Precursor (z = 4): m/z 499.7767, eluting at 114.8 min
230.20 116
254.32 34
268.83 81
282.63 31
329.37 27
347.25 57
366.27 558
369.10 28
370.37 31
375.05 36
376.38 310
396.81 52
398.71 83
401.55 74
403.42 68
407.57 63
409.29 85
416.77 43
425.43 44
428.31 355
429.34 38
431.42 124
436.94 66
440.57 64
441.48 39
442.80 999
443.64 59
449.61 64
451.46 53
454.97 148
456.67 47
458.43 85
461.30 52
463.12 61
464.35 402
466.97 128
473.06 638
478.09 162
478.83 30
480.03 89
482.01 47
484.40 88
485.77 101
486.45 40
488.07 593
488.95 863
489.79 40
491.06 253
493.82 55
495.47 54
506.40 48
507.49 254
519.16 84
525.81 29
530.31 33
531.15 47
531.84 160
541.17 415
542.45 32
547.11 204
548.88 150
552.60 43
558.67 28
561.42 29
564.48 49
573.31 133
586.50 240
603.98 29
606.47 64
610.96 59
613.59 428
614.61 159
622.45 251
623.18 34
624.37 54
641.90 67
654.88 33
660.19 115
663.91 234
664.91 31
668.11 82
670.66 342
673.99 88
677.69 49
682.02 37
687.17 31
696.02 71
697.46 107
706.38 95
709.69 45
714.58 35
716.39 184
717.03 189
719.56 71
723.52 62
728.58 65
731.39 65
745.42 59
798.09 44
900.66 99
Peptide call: (tmt)-VLVETEGPAGVAVMK(tmt) + a calcium ion in place of two protons (+37.947 Da) (site open) (good, 90%)
Source protein: Enoyl-CoA delta isomerase 1, mitochondrial (Eci1, P42125)
Location: 34-48
Organism: Mus musculus
Observed mass: 1995.078 Da
Peak assignments:
y1 376.38
y2 507.49
y3 606.47
y4 677.69
y10^2 613.59
y11^2 663.91
b1 329.37
b4 670.66
b8^2 547.11

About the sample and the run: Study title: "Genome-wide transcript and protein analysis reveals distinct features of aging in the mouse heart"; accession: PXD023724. Organism of origin: Mus musculus. Experimental condition: strain: Diversity Outbred; material: heart; mixed in run: 10 mice of ages 6, 12 and 18 months, both sexes. The sample was digested using trypsin. Spectra from Orbitrap Fusion, fragmentation method CID. Fragments were measured at unit resolution, so match them within 0.5 m/z.